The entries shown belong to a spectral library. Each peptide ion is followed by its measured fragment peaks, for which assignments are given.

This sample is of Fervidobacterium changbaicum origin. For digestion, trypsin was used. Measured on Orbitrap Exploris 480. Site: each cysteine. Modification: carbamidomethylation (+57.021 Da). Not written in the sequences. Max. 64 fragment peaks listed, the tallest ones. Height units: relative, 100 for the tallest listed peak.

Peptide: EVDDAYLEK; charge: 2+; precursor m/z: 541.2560
120.080 6
129.066 2
129.102 18 y1-H2O
130.086 13 y1-NH3
132.102 5
136.075 23 imm Y
138.091 6
147.112 30 y1
155.118 4
156.102 4
157.133 5
175.119 11
183.112 100
185.055 7
201.123 74 a2
203.065 5 int DD-CO
203.137 2
209.104 9
211.107 24 b2-H2O
215.138 3 int LE-CO
226.545 15
229.119 6 b2
229.153 2
231.060 13 int DD
235.107 4 int AY
240.134 6
243.133 5 int LE
249.160 7
258.090 6
258.144 21 y2-H2O
264.080 2
276.100 4
276.155 29 y2
302.097 24 int DDA
326.135 8 b3-H2O
348.193 4 int AYL
350.133 8 int DAY
357.158 4
389.238 26 y3
395.157 5
398.191 3
406.192 3
415.180 3
419.154 4
423.151 5
428.095 3
437.166 3
441.162 19 b4-H2O
465.158 11 int DDAY
512.198 9 b5-H2O
531.270 5
532.265 2
550.253 2
552.302 24 y4
578.243 6
623.338 25 y5
710.283 4
738.365 19 y6
835.379 6 y7-H2O
853.391 48 y7
863.371 2
880.382 4
898.376 2
952.458 2 y8
Posterior probability: 99%

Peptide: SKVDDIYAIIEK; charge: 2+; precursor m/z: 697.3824
120.080 10
129.102 100 y1-H2O
130.066 3
130.087 8 y1-NH3
133.043 3
136.075 11 imm Y
147.113 16 y1
171.113 6
175.120 8
179.049 3
183.150 8
197.130 3
198.124 7 b2-H2O
199.108 4 b2-NH3
199.180 18 int II-CO
211.144 3
215.139 6 int IE-CO
216.134 31 b2
226.120 4
226.553 38
227.139 3
227.176 7 int II
229.154 6
235.108 3 int YA
235.145 3
240.134 4
243.134 6 int IE
244.166 9
256.165 4
258.145 12 y2-H2O
263.140 3
272.172 5
276.156 8 y2
297.192 8 b3-H2O
315.202 16 b3
344.147 4 int DDI
348.192 4 int IYA
356.219 3 int IIE
373.189 4
389.239 14 y3
430.228 3 b4
502.325 6 y4
507.200 3
545.252 3 b5
560.239 4
573.362 6 y5
578.246 12
653.872 3 y11++
658.343 4 b6
677.318 6
691.333 4
736.422 9 y6
762.395 4
790.401 4
849.512 6 y7
892.443 8 b8
893.458 3
964.520 6
1005.531 8 b9
1006.513 4
1079.569 20 y9
1080.556 11
1119.582 3
1178.633 18 y10
Posterior probability: 99%

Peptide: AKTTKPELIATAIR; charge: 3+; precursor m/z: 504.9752
120.081 7
129.102 100
130.086 3
136.076 11
147.113 4
149.045 8
150.045 3
167.055 10
168.056 3
175.120 10 y1
178.053 6
183.113 4 b2-NH3
185.093 3
185.130 4
187.144 8
193.097 5
199.107 3
200.139 10 b2
201.124 5
209.140 3
226.540 14
226.572 6
227.102 6
230.150 6
244.165 5
258.146 2
263.142 2
271.176 4 y2-NH3
281.052 3
282.051 3
283.144 3
299.063 15
300.062 11
301.060 8
340.188 4 int PEL
345.976 3
346.973 3
359.240 4 y3
360.028 3
361.027 2
367.233 5
400.986 4
412.254 3
415.037 3
416.037 8
417.034 6
418.994 4
460.289 13 y4
531.327 33 y5
553.270 3
556.349 4 y10++
597.310 3
597.800 3
617.317 7
644.411 13 y6
657.397 4 y12++
730.405 3
757.492 5 y7
772.468 5
781.388 3
793.380 3
869.507 7 b8
886.531 4 y8
983.588 36 y9
Posterior probability: 99%

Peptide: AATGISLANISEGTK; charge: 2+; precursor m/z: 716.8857
120.081 4
129.102 7 y1-H2O
133.043 4
136.076 9
143.081 17 b2
143.118 7
147.113 5 y1
159.076 7 int TG
160.043 6
166.999 4
173.092 4 int AT
175.119 4
183.150 4
199.108 6
201.123 8 int IS
211.144 10
212.041 6
212.103 4 int ATG-H2O
226.119 4 b3-H2O
226.552 26
229.154 10
230.114 5 int ATG
240.134 4 int GIS-H2O
244.129 11 b3
244.163 4
254.150 6 int TGI-H2O
257.125 8
258.146 4 int GIS
272.160 9 int TGI
276.018 17
283.140 29 b4-H2O
298.179 4
299.172 5 int LAN
301.150 19 b4
305.182 10 y3
312.193 4
325.187 5
341.182 7
343.198 5 int ATGI
359.193 4 int TGIS
368.238 8
369.216 4
386.249 11
396.223 5 b5-H2O
414.235 6 b5
416.214 4 y4-H2O
434.224 9 y4
465.244 6
471.292 4
473.226 8
481.277 9
483.257 5 b6-H2O
499.288 6
521.256 32 y5
596.347 4 b7-H2O
634.346 10 y6
748.382 24 y7
819.420 53 y8
932.507 21 y9
1001.528 7 y10-H2O
1019.534 100 y10
1132.627 11 y11
1189.642 15 y12
1290.698 5 y13
Posterior probability: 99%